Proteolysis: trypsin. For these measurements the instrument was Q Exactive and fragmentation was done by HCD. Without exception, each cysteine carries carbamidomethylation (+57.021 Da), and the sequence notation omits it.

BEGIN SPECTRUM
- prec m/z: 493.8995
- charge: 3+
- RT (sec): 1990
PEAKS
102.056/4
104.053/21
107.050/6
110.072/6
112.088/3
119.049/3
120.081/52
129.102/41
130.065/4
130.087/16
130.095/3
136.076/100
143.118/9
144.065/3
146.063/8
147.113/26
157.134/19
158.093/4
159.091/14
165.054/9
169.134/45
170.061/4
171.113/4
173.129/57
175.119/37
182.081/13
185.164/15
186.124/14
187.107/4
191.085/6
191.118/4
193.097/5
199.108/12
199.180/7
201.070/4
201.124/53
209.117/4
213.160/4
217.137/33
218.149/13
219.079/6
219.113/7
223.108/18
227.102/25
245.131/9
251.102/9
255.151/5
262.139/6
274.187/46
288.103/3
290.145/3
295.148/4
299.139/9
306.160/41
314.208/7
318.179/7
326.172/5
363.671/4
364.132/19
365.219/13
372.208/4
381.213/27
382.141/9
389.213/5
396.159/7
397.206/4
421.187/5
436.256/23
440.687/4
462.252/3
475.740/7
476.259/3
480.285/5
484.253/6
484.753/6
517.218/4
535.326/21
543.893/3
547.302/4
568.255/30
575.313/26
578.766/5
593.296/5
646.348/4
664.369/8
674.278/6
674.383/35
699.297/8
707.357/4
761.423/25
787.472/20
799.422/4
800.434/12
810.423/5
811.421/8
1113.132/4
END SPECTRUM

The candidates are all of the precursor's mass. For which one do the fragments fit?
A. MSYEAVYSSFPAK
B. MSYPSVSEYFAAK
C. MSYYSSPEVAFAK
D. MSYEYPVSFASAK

Option C: MSYYSSPEVAFAK. Per candidate, the matched b and y ions number 4 for A, 5 for B, 10 for C and 4 for D.

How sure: firm
Marked peaks:
147.11: y1
218.15: y2
365.22: y3
436.26: y4
535.33: y5
664.37: y6
761.42: y7
381.21: y7^2
219.08: b2
382.14: b3
129.10: y1-H2O
130.09: y1-NH3
201.12: y2-NH3
646.35: y6-H2O
372.21: y7-H2O^2
201.07: b2-H2O
364.13: b3-H2O
191.09: a2
318.18: internal-VAF
326.17: internal-PEV
397.21: internal-PEVA
102.06: E immonium
104.05: M immonium
120.08: F immonium
136.08: Y immonium